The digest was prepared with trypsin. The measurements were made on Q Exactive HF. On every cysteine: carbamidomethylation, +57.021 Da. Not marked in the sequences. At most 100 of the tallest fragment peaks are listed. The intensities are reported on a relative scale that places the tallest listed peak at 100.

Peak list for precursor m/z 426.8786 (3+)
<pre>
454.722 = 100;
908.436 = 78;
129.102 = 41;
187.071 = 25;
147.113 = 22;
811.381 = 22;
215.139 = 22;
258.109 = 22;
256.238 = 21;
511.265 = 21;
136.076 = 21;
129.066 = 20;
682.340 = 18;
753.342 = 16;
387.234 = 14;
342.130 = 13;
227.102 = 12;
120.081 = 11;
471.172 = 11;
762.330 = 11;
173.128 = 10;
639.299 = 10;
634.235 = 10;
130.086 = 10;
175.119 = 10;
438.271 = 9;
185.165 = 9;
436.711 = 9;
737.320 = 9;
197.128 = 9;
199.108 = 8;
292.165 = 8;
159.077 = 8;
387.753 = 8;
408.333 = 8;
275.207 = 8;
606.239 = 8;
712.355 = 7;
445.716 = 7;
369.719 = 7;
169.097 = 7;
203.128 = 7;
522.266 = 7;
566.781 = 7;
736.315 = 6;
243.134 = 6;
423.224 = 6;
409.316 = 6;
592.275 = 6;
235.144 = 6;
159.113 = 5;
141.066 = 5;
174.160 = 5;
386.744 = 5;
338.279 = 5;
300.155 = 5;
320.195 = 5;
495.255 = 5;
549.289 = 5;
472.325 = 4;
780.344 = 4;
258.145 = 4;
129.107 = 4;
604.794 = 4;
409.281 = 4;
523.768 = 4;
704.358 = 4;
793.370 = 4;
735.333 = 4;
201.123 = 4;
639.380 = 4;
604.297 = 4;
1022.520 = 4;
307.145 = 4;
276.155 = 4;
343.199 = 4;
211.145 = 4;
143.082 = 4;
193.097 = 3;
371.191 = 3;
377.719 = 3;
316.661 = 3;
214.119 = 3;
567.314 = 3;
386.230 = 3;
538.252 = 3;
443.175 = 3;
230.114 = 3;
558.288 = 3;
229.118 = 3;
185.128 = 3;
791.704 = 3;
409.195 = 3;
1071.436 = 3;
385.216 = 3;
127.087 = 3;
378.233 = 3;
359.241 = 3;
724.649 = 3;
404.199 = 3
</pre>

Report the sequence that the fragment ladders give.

Since the precursor at m/z 426.8786 has charge 3+, its neutral mass is 1277.614 Da.

Series: y; read from: C-terminus; start: water plus a proton (19.018):
y1 147.113: +128.095 = K
y2 275.207: +128.094 = K
y3 438.271: +163.064 = Y
y4 567.314: +129.043 = E
y5 682.340: +115.026 = D
y6 811.381: +129.041 = E
y7 908.436: +97.055 = P
Interval from the last y ion to the full peptide (MH+): 370.19 = a gap, not read here

Stepping through the b ions from the N-terminus, beginning from a proton (1.007):
b ion 129.066: +128.059 = perhaps Q, or A + G (order unknown)
b ion 258.109: +129.043 = E
b ion 371.191: +113.082 = L/I

So far the sequence reads (128.059 Da)ELPEDEYKK, with masses in place of the unread parts. Mass does not tell L from I, so L stands for either.

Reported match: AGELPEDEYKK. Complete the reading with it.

AG accounts for the 128.059 gap (calc. 128.059).
The peptide's calculated mass is 1277.614 Da.

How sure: 99%
Fragment assignments: 129.066: b2, 129.102: y1-H2O, 130.086: y1-NH3, 136.076: imm(Y), 147.113: y1, 159.077: int GE-CO, 187.071: int GE, 199.108: int PE-CO, 211.145: int LP, 215.139: int EL-CO, 227.102: int PE, 230.114: a3, 243.134: int EL, 258.109: b3, 275.207: y2, 292.165: int YK, 300.155: int GEL, 342.130: int PED, 343.199: a4, 371.191: b4, 438.271: y3, 445.716: y7-H2O 2+, 454.722: y7 2+, 471.172: int PEDE, 511.265: y8 2+, 566.781: y9-H2O 2+, 567.314: y4, 604.297: y10 2+, 604.794: y10 2+ M+1, 634.235: int PEDEY, 682.340: y5, 762.330: int PEDEYK, 793.370: y6-H2O, 811.381: y6, 908.436: y7